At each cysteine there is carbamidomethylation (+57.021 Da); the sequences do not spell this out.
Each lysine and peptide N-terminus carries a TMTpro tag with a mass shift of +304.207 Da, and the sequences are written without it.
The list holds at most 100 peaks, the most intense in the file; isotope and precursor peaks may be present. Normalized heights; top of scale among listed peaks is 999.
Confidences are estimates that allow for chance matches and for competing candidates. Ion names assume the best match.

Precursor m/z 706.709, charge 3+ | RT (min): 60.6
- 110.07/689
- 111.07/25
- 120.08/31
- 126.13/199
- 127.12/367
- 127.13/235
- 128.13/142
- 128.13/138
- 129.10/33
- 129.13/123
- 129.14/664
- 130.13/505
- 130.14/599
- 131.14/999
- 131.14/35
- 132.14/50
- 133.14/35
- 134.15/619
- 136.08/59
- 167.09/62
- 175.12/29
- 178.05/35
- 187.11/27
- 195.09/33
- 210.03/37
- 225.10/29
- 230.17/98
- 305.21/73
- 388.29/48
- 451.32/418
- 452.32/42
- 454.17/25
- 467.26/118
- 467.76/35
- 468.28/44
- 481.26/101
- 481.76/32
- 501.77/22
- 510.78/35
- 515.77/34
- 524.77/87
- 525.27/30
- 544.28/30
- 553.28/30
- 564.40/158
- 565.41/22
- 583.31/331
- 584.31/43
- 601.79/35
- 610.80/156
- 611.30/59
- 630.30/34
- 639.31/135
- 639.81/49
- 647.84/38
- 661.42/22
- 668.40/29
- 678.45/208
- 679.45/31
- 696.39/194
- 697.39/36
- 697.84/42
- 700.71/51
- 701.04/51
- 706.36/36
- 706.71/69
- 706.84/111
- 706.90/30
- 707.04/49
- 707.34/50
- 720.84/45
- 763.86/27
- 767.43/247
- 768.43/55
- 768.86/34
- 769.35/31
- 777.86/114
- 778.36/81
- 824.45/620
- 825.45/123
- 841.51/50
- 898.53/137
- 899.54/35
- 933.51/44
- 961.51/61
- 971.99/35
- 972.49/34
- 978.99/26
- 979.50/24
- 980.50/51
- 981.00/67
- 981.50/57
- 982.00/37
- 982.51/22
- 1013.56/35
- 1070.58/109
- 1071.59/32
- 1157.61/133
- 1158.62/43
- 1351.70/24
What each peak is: imm H (110.07), imm H iso1 (111.07), tag reporter (126.13), tag reporter (127.12), tag reporter (127.13), tag reporter (128.13), tag reporter (128.13), tag reporter (129.13), tag reporter (129.14), tag reporter (130.13), tag reporter (130.14), tag reporter (131.14), tag reporter (131.14), tag reporter (132.14), tag reporter (133.14), tag reporter (134.15), imm Y (136.08), internal GH-CO (167.09), internal GH (195.09), internal HS (225.10), whole tag (305.21), y1 (451.32), y1 iso1 (452.32), b1 (468.28), b6++ (481.26), b6++ iso1 (481.76), b7-H2O++ (515.77), b7++ (524.77), b7++ iso1 (525.27), b8-H2O++ (544.28), b8++ (553.28), y2 (564.40), y2 iso1 (565.41), b2 (583.31), b2 iso1 (584.31), b9-H2O++ (601.79), b9++ (610.80), b9++ iso1 (611.30), b10-H2O++ (630.30), b10++ (639.31), b10++ iso1 (639.81), y9++ (647.84), y3-NH3 (661.42), a3 (668.40), y3 (678.45), y3 iso1 (679.45), b3 (696.39), b3 iso1 (697.39), parent-H2O+++ (700.71), parent-H2O+++ iso1 (701.04), parent+++ (706.71), parent+++ iso1 (707.04), b11++ (720.84), b4 (767.43), b4 iso1 (768.43), b12-H2O++ (768.86), b12-H2O++ iso1 (769.35), b12++ (777.86), b12++ iso1 (778.36), b5 (824.45), b5 iso1 (825.45), y4 (841.51), y5 (898.53), y5 iso1 (899.54), a6 (933.51), b6 (961.51), y6 (1013.56), y7 (1070.58), y7 iso1 (1071.59), y8 (1157.61), y8 iso1 (1158.62), y10 (1351.70)
Best match: YDIAGHSGDGYNIK
Match confidence: 99%
Source protein: von Willebrand factor A domain-containing protein 8 (Vwa8, Q8CC88)
Position in protein: 1758-1771
Precursor neutral mass: 2117.105 Da
Order not shown by the fragments: none

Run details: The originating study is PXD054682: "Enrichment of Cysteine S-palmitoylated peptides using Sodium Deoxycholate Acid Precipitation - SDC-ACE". The study's record names Acyrthosiphon pisum and Mus musculus. Sample details: material: tissue membrane protein fraction (pooled TMT mix of six tissues); tmt channels: kidney, heart, brain, liver, brown adipose tissue, white adipose tissue (2 replicates each), tissue mixture; extract: SDC-ACE enriched de-palmitoylated peptides; method: TMTpro labelling, high pH RP fractionation, Orbitrap Exploris 480, HCD; fraction: high pH fraction 05. Digestion: trypsin. Tandem mass spectra were obtained by HCD.